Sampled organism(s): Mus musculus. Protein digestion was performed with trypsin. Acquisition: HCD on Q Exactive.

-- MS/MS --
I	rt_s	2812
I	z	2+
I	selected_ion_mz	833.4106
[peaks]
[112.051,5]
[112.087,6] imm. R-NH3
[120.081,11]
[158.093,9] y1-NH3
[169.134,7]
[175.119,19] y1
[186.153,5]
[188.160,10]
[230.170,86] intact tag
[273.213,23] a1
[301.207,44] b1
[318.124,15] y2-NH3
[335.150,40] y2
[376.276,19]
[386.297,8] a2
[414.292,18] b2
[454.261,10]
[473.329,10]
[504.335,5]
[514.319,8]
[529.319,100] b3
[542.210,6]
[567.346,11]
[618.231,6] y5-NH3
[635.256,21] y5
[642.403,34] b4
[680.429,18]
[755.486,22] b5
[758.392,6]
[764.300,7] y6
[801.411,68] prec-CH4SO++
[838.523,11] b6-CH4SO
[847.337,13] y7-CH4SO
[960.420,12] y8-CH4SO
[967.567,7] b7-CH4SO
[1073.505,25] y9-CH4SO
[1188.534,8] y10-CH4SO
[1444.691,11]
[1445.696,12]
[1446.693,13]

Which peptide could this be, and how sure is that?
(+229.16)-ALDLLM(+15.99)ENGEC(+57.02)R
Estimated probability: 99%
Not ruled out: none

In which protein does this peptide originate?
Succinate dehydrogenase [ubiquinone] flavoprotein subunit, mitochondrial (Sdha, Q8K2B3), residues 221 to 232.

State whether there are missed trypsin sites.
Count: 0.